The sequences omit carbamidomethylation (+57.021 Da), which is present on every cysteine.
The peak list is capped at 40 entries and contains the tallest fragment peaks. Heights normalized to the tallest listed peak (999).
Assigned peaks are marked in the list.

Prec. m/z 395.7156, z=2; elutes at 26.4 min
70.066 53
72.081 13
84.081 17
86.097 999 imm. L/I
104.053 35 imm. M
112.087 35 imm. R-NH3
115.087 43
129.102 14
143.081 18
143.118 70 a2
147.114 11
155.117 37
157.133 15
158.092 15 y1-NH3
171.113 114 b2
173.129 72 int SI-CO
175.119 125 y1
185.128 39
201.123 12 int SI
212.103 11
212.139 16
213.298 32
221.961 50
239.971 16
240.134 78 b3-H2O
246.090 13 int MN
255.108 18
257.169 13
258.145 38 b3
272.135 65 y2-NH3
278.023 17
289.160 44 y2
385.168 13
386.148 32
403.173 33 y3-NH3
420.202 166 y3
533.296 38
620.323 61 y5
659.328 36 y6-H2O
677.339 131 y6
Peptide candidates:
1) LGSIMNR (confidence 99%)
Modified residues: none; Molecular formula: C32H59N11O10S; Calculated mass: 789.4167 Da; Intensity explained: 81%; Measured neutral mass: 789.417 Da

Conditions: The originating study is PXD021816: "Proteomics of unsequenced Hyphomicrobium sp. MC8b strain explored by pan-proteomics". The sample was sourced from Hyphomicrobium sp. MC8b. Sample details: strain: MC8b; material: cells; medium: mineral minimal medium; time: exponential phase; genome: PRJEB40967. Protein cleavage by trypsin. The instrument used was Q Exactive HF.